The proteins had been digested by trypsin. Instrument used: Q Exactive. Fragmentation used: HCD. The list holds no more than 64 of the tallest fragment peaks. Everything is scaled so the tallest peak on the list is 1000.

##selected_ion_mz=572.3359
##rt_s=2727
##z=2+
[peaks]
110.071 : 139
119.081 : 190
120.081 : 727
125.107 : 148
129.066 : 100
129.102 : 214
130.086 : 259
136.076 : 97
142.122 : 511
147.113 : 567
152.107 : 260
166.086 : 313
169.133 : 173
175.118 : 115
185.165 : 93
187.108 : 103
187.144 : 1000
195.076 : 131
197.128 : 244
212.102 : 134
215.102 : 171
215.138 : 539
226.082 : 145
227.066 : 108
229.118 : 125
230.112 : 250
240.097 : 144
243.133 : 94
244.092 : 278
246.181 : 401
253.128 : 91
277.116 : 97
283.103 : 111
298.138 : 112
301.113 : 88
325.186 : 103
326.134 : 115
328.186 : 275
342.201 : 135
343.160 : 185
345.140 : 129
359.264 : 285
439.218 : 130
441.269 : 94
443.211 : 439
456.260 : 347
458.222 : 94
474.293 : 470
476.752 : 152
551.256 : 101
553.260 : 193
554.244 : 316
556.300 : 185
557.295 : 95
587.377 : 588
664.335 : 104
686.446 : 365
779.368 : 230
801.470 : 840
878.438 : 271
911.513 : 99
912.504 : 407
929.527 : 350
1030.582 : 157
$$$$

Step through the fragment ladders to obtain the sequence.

The precursor m/z of 572.3359 at charge 2+ translates to a neutral mass of 1142.657 Da.

y fragments, read from the C-terminus, starting with one water and one proton (19.018):
y1 147.113: +128.095 = K
y2 246.181: +99.068 = V
y3 359.264: +113.083 = L/I
y4 474.293: +115.029 = D
y5 587.377: +113.084 = L/I
y6 686.446: +99.069 = V
y7 801.470: +115.024 = D
y8 929.527: +128.057 = Q
y9 1030.582: +101.055 = T
Last y ion to MH+: 113.08 = L/I

b ions in order from the N-terminus, measured from a proton (1.007):
b2 215.138: +214.131 = a gap that may be L/I + T (this step gives no order)
b4 458.222: +243.084 = a gap that may be D + Q, or E + N, or G + W (this step gives no order)
b5 557.295: +99.073 = V

The match is the peptide LTQDVLDIVK. Its calculated mass is 1142.655 Da. These steps cannot tell L from I.

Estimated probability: 99%
What each peak is:
- a2, 187.144
- y7, 801.470
- y5, 587.377
- y1, 147.113
- b2, 215.138
- y4, 474.293
- int DVLD, 443.211
- y8-NH3, 912.504
- y2, 246.181
- y6, 686.446
- y8, 929.527
- y8-H2O++, 456.260
- y3, 359.264
- int QD, 244.092
- int DVL, 328.186
- y1-NH3, 130.086
- int TQ, 230.112
- b2-H2O, 197.128
- y1-H2O, 129.102
- int QDV, 343.160
- int DV, 215.102
- y9, 1030.582
- int LDI, 342.201
- int TQ-H2O, 212.102
- int TQD, 345.140
- int LD, 229.118
- int DV-CO, 187.108
- b3-H2O, 325.186
- y8-H2O, 911.513
- b5, 557.295
- int VLDI, 441.269
- b4, 458.222